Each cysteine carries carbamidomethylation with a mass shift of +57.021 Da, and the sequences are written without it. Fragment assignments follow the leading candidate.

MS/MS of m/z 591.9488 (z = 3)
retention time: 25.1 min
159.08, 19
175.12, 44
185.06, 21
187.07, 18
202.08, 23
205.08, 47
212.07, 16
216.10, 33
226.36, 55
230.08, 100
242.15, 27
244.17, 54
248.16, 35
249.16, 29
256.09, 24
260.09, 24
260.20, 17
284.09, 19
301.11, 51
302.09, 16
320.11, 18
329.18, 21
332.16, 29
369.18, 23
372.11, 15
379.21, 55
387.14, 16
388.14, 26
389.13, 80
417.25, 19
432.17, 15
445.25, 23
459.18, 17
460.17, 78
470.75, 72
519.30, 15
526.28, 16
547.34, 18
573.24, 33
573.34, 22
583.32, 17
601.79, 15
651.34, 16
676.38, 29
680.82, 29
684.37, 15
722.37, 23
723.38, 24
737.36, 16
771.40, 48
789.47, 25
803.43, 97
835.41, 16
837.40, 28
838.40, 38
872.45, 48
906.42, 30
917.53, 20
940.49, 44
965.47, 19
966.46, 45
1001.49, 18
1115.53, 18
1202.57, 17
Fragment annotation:
- y2 +LK, 260.20
- y6, 684.37
- y7 +S, 771.40
- y8 +T, 872.45
- y9 +E, 1001.49
- y10 +N, 1115.53
- y11 +S, 1202.57
- y11²⁺, 601.79
- y13²⁺ +SA, 680.82
- y14²⁺ +L, 737.36
- b2 +DN, 230.08
- b3 +A, 301.11
- b2-H2O, 212.07
- b3-NH3, 284.09
- a2, 202.08
- internal-SNET, 432.17
Candidate: DNALSASNETSSAEHLK (confident)
Elemental formula: C71H116N22O31 | Theoretical neutral mass: 1772.8177 Da | Error: +3.9 ppm | Intensity explained: 24% | Bond coverage: 10 of 16 | Organism: Homo sapiens | Order not shown by the fragments: D1-N2, S5-A6, S12-H15, L16-K17
Likely interfering peptide: LQHPDMLVTK, 2+, precursor 591.32. Ions: b2 242.15, y2 248.16, b3 379.21, y7 803.43, b7 835.41, y8 940.49

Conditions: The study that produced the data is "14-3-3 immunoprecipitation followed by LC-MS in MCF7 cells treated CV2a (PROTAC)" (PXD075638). The analysed material came from Homo sapiens. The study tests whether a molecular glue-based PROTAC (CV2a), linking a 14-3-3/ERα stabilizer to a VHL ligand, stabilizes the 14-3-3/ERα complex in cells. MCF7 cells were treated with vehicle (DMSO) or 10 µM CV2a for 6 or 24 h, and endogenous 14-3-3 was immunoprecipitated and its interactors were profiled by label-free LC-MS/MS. Recorded for this sample: strain: MCF7; material: cells; extract: pan-14-3-3 immunoprecipitation. Digested with trypsin. Mass spectrometer Orbitrap Exploris 480, fragmentation HCD.